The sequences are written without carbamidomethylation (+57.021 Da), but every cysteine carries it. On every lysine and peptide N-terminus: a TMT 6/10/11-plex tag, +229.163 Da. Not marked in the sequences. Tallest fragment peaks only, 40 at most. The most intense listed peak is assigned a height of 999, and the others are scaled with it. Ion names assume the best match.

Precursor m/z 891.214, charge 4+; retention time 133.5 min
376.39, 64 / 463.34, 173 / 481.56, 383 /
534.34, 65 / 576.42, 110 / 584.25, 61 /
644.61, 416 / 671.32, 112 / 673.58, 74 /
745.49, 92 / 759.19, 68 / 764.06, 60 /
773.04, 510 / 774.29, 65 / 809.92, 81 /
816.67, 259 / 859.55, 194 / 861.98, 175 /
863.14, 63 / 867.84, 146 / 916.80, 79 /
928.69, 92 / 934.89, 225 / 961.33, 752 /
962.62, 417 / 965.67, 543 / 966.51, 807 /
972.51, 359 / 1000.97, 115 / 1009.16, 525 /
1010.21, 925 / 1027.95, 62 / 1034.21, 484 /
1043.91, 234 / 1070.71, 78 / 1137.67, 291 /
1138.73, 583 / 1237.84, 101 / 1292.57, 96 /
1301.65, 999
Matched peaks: 1301.65 b20++ | 966.51 b14++ | 961.33 y6 | 773.04 y11++ | 644.61 y9++ | 481.56 y6++ | 972.51 y15++ | 816.67 y12++ | 859.55 b12++ | 463.34 y2 | 576.42 y3 | 1292.57 b20-H2O++ or b20-NH3++ | 745.49 b10++ | 809.92 b11++ | 916.80 b13++ | 534.34 a3 | 376.39 y1 | 1027.95 y16-H2O++
Match: DCGSVDGVIKEVNVSPCPTQPCQLSK
Assignment confidence: 99%
PTMs: only the fixed ones; Molecular formula: C142[13C]12H256N37[15N]3O49S3; Theoretical neutral mass: 3560.8246 Da; Matched intensity: 50%; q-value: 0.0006; Source protein: NPC intracellular cholesterol transporter 2 (NPC2, P61916); Precursor neutral mass: 3560.827 Da; Residues whose order the peaks leave open: D1-K10, P16-C17, P18-Q20, P21-Q23

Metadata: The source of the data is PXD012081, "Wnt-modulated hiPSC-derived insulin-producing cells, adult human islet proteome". In terms of species, the sample is from Homo sapiens. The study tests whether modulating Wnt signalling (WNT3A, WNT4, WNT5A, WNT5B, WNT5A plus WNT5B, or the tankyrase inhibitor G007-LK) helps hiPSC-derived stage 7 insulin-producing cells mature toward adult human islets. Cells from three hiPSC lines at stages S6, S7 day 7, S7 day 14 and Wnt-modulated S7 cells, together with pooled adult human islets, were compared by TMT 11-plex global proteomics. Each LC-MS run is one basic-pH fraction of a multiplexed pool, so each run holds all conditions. Sample conditions: run type: fraction series; material: hiPSC-derived pancreatic endocrine cells and adult pancreatic islets (mixed in TMT pool); extract: basic pH reversed-phase peptide fraction. The enzyme used for digestion was trypsin. Instrument: Orbitrap Fusion; fragmentation: CID. MS2 resolution: low (0.5 m/z tolerance).